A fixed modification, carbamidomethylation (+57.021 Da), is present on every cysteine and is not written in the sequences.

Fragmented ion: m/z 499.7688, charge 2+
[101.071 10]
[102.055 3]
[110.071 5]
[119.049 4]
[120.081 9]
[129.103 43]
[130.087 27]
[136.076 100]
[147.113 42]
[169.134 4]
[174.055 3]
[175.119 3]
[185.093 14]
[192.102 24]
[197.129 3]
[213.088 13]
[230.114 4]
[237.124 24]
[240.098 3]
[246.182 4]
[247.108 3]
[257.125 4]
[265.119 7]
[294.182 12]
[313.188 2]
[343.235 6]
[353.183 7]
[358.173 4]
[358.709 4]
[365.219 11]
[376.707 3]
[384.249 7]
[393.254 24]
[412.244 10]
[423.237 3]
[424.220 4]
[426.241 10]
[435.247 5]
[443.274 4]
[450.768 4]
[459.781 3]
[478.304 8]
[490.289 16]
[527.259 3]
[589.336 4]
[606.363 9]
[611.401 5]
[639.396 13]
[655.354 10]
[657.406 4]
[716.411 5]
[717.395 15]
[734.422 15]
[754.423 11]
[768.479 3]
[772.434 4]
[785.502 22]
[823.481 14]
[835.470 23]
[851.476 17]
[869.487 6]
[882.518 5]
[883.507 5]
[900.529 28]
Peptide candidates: {"YTQQLAFK": 0.99}
PTMs: none
Molecular formula: C47H71N11O13
Cleavages seen: 7 of 7
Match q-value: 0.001
Observed mass: 997.523 Da
Order not fixed by the main ion series: none
Peaks accounted for:
[101.071 10] "immonium Q"
[102.055 3] "n/a"
[110.071 5] "n/a"
[119.049 4] "n/a"
[120.081 9] "immonium F"
[129.103 43] "y1-H2O"
[130.087 27] "y1-NH3"
[136.076 100] "immonium Y"
[147.113 42] "y1"
[169.134 4] "n/a"
[174.055 3] "n/a"
[175.119 3] "n/a"
[185.093 14] "n/a"
[192.102 24] "n/a"
[197.129 3] "n/a"
[213.088 13] "n/a"
[230.114 4] "TQ internal"
[237.124 24] "a2"
[240.098 3] "n/a"
[246.182 4] "n/a"
[247.108 3] "b2-H2O"
[257.125 4] "QQ internal"
[265.119 7] "b2"
[294.182 12] "y2"
[313.188 2] "QLA internal"
[343.235 6] "n/a"
[353.183 7] "n/a"
[358.173 4] "TQQ internal"
[358.709 4] "n/a"
[365.219 11] "y3"
[376.707 3] "n/a"
[384.249 7] "n/a"
[393.254 24] "n/a"
[412.244 10] "n/a"
[423.237 3] "n/a"
[424.220 4] "n/a"
[426.241 10] "n/a"
[435.247 5] "n/a"
[443.274 4] "n/a"
[450.768 4] "n/a"
[459.781 3] "n/a"
[478.304 8] "y4"
[490.289 16] "n/a"
[527.259 3] "n/a"
[589.336 4] "y5-NH3"
[606.363 9] "y5"
[611.401 5] "n/a"
[639.396 13] "n/a"
[655.354 10] "n/a"
[657.406 4] "n/a"
[716.411 5] "n/a"
[717.395 15] "y6-NH3"
[734.422 15] "y6"
[754.423 11] "n/a"
[768.479 3] "n/a"
[772.434 4] "n/a"
[785.502 22] "n/a"
[823.481 14] "n/a"
[835.470 23] "y7"
[851.476 17] "n/a"
[869.487 6] "n/a"
[882.518 5] "n/a"
[883.507 5] "n/a"
[900.529 28] "n/a"

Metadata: Organism of origin: Mus musculus. Proteins from plasma digested with trypsin, peptides fractionated offline (Dionex Ultimate 3000), separated by Easy-nLC 1200 and measured on Orbitrap Exploris 480 or Q Exactive HF; DDA library runs, DIA for samples. Experimental condition: material: blood plasma. Digestion was done with trypsin. Precursor fragmentation: HCD.